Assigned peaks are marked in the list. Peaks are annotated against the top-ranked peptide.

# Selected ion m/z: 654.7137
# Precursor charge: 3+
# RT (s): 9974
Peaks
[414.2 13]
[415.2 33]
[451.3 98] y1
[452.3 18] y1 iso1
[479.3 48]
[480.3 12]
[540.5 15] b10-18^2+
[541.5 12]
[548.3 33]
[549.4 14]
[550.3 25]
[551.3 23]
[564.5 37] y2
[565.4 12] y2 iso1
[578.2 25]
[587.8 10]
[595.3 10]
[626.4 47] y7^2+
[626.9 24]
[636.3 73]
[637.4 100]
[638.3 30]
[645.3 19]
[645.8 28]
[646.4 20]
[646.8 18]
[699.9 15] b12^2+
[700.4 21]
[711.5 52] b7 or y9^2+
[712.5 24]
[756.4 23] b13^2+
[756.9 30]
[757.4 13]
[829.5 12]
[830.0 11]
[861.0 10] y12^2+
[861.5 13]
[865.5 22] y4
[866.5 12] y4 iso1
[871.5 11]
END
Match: IQSLVGLSWIDWLK[iTRAQ8plex] - probable
Modifications: an iTRAQ 8-plex tag on K14
Monoisotopic mass: 1961.1293 Da
Backbone bonds with an ion: 5 of 13
Protein's organism: Mus musculus
Order not shown by the fragments: I1-Q2, S3-L7, S8-I10, D11-W12

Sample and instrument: The sample comes from Mus musculus. The protease used was trypsin. The instrument in this experiment was Orbitrap Fusion; ions were fragmented by CID. MS2 resolution: low (0.5 m/z tolerance).